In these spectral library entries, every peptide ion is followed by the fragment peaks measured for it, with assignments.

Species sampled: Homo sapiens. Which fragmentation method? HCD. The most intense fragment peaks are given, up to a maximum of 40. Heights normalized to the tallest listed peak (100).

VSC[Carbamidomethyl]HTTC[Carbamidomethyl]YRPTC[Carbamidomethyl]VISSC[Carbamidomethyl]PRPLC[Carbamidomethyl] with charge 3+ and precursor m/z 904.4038
105.066 9
110.072 100 imm(H)
116.017 9
129.102 12
133.043 67 imm(C(cam))
136.076 10 imm(Y)
159.113 10 a2+
179.049 24 y1+
183.150 11
237.135 11
239.114 15 internal HT
270.102 12 internal C[Carbamidomethyl]H-CO
276.109 10
281.070 9
298.097 33 internal C[Carbamidomethyl]H
329.127 18 b3-H2O+
385.128 8 internal SC[Carbamidomethyl]H
389.186 22 y3+
456.205 17 a4+
484.194 10 b4+
642.343 19 y5+
645.304 25
783.022 16
815.749 9
865.882 56
889.406 17 y7+
933.448 10 y15++
933.949 14 y15++ 13C
976.435 42 y8+
1013.459 15 y16++
1063.988 41 y17++
1064.487 62 y17++ 13C
1089.513 21 y9+
1092.496 12
1105.513 10 y18-H2O++
1114.509 72 y18++
1174.539 12 y19-NH3++
1183.042 19 y19++
1183.541 32 y19++ 13C
1546.719 17 y13+
How sure: 0.99